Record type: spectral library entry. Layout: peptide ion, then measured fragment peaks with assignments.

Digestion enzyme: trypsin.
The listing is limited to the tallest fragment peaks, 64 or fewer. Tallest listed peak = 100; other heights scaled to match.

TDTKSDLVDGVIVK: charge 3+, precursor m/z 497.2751
120.0807 / 6
129.0658 / 7
129.1022 / 51 "y1-H2O"
130.0861 / 13 "y1-NH3"
136.0757 / 4
145.0969 / 5
147.1126 / 25 "y1"
171.0761 / 17
173.0552 / 5 "internal DG"
173.1281 / 2
185.1650 / 8 "internal LV-CO"
186.1234 / 7
189.0867 / 13 "a2"
201.1229 / 2
212.1389 / 6 "internal TK-H2O"
213.1596 / 8 "internal LV"
215.1022 / 2 "b4-NH3^2"
217.0816 / 25 "b2"
228.1701 / 6 "y2-H2O"
230.1497 / 11 "internal TK"
244.1285 / 9
246.1809 / 40 "y2"
270.1809 / 14 "internal GVI"
272.1235 / 66 "internal VDG"
316.1500 / 5 "internal SDL"
324.6448 / 5 "b6^2"
331.1605 / 4 "internal KSD"
343.1969 / 4
357.2130 / 2
358.1837 / 9
359.2646 / 25 "y3"
367.1903 / 9
369.2490 / 6 "internal GVIV"
371.1907 / 8 "internal VDGV"
385.2074 / 31 "internal LVDG"
414.1974 / 2
426.2377 / 2
432.2096 / 9 "internal DTKS"
444.2439 / 11 "internal KSDL"
456.2807 / 5
458.3329 / 4 "y4"
472.2379 / 2
484.2740 / 9
515.3546 / 39 "y5"
517.2969 / 8
527.2810 / 6
545.2919 / 10
547.2349 / 5
586.8477 / 3 "y11^2"
630.2715 / 12 "b6-H2O"
630.3809 / 100 "y6"
632.3240 / 2
637.3689 / 4 "y12^2"
642.3088 / 2
648.2827 / 31 "b6"
660.3162 / 2
702.3286 / 2
725.3461 / 4
729.4487 / 15 "y7"
733.3677 / 8 "a7"
743.3547 / 22 "b7-H2O"
761.3661 / 49 "b7"
779.4327 / 4
1044.5885 / 10 "y10"
Estimated probability: 99%

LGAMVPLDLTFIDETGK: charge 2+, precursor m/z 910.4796
104.0530 / 4 "immonium M"
120.0808 / 5 "immonium F"
136.0754 / 4
147.1129 / 3 "y1"
159.0910 / 4
171.1123 / 4 "b2"
175.1189 / 4
183.1492 / 3
185.1282 / 4
197.1282 / 2
201.1234 / 14
203.1211 / 3
229.1184 / 16
231.1164 / 3
242.1491 / 34 "b3"
260.1060 / 18 "internal GAM"
290.1457 / 3
296.1961 / 9
297.1919 / 24
298.2130 / 4
303.3489 / 5
326.1700 / 5 "internal PLD"
328.1669 / 3 "internal MVP"
331.1782 / 4
341.2176 / 13
342.2014 / 36
345.1951 / 12 "a4"
349.1508 / 2
359.1737 / 27 "internal GAMV"
373.1891 / 23 "b4"
396.2587 / 6
399.2424 / 3
413.2380 / 38
419.1875 / 4
427.2358 / 9
439.2543 / 3 "internal PLDL"
444.2614 / 21 "a5"
472.2585 / 4 "b5"
526.3217 / 15
527.2823 / 4
540.3016 / 3 "internal PLDLT"
549.2490 / 3 "y5"
635.2615 / 8
674.8510 / 9 "y12^2"
687.3672 / 4 "internal PLDLTF"
748.3404 / 9
809.4025 / 9 "y7"
834.3831 / 3
877.3866 / 8
904.4479 / 4
915.4817 / 5
979.9266 / 3
992.4114 / 5
1023.5331 / 9 "y9"
1123.4584 / 10
1138.5590 / 11 "y10"
1180.4758 / 56
1251.6447 / 4 "y11"
1293.5596 / 33
1330.6882 / 8 "y12-H2O"
1348.6971 / 100 "y12"
1406.6377 / 9
1447.7589 / 4 "y13"
1477.6783 / 10
Estimated probability: 99%

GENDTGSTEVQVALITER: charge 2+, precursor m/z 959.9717
159.0757 / 10 "a2"
175.1183 / 28 "y1"
181.0601 / 30
187.0706 / 27 "b2"
199.0706 / 10 "internal DT-H2O"
213.1591 / 8
217.0813 / 24 "internal DT"
218.0654 / 8
230.0762 / 14 "internal ND"
331.1241 / 8 "internal NDT"
405.2076 / 77 "y3"
407.0944 / 7
416.1389 / 8 "b4"
472.1639 / 7
517.1859 / 29 "b5"
518.2911 / 58 "y4"
626.2023 / 7
631.3748 / 41 "y5"
702.4123 / 100 "y6"
801.4793 / 62 "y7"
856.2967 / 10
874.2894 / 9
929.5391 / 87 "y8"
1028.6084 / 68 "y9"
1041.0214 / 10
1157.6503 / 50 "y10"
1258.6969 / 79 "y11"
1345.7239 / 41 "y12"
1366.7395 / 9
1402.7533 / 96 "y13"
1503.7864 / 27 "y14"
1619.8334 / 8
Estimated probability: 98%

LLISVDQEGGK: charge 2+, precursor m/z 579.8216
120.0810 / 24
129.0659 / 7
129.1022 / 40 "y1-H2O"
130.0860 / 11 "y1-NH3"
136.0756 / 40
141.1020 / 8
147.1124 / 14 "y1"
173.1281 / 8 "internal IS-CO"
199.1801 / 100 "a2"
201.1231 / 12 "internal IS"
212.1023 / 7
216.3581 / 7
216.3721 / 36
216.3862 / 22
216.3964 / 18
226.1543 / 7
227.1750 / 61 "b2"
235.1067 / 13
240.0975 / 7
246.1559 / 7
261.1555 / 12 "y3"
390.1982 / 8 "y4"
518.2579 / 11 "y5"
559.3188 / 11
633.2827 / 23 "y6"
732.3516 / 27 "y7"
819.3788 / 82 "y8"
932.4644 / 53 "y9"
Estimated probability: 99%